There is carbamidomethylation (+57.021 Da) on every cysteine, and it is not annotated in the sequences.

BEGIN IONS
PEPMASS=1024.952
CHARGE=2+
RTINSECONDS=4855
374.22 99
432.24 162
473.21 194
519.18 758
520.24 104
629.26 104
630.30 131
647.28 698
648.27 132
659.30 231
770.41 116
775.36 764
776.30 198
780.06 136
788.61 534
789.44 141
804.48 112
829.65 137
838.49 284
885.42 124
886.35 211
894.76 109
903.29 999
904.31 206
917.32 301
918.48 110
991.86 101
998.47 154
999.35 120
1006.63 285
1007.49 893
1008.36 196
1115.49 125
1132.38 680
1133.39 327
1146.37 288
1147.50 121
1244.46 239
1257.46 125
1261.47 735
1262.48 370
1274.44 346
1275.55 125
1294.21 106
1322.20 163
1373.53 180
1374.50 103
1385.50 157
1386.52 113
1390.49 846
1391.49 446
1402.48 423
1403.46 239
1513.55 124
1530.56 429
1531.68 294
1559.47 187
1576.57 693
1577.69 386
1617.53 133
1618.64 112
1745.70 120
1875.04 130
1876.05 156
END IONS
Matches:
1) IMEVWEENDQQQSQER (prob. 0.99)
Mods: none
Calculated monoisotopic mass: 2047.8905 Da
Explained intensity: 82%
Backbone bonds with an ion: 11 of 15
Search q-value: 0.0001
Measured neutral mass: 2047.889 Da
Order not shown by the fragments: I1-E3, N8-D9, E15-R16
Fragment ions: 432.24 y3 | 519.18 y4 | 647.28 y5 | 775.36 y6 | 903.29 y7 | 1132.38 y9 | 1261.47 y10 | 1390.49 y11 | 1576.57 y12 | 788.61 y12(2+) | 838.49 y13(2+) | 374.22 b3 | 473.21 b4 | 659.30 b5 | 917.32 b7 | 1146.37 b9 | 1274.44 b10 | 1402.48 b11 | 1530.56 b12 | 1617.53 b13 | 1745.70 b14 | 629.26 y5-18 | 885.42 y7-18 | 886.35 y7-17 | 1244.46 y10-17 | 1373.53 y11-17 | 1559.47 y12-17 | 770.41 b6-18 | 1257.46 b10-17 | 1385.50 b11-17 | 1513.55 b12-17 | 520.24 y4 isotope | 648.27 y5 isotope | 776.30 y6 isotope | 904.31 y7 isotope | 918.48 b7 isotope | 1133.39 y9 isotope | 1147.50 b9 isotope | 1262.48 y10 isotope | 1275.55 b10 isotope | 1374.50 y11-17 isotope | 1386.52 b11-17 isotope | 1391.49 y11 isotope | 1403.46 b11 isotope | 1531.68 b12 isotope | 1577.69 y12 isotope | 1618.64 b13 isotope

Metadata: In terms of species, the sample is from Magallana gigas. Experimental condition: material: gill mitochondria; extract: phosphoprotein-enriched mitochondrial proteins. The proteins had been digested by trypsin. Fragmentation | CID. Fragments were measured at unit resolution, so match them within 0.5 m/z.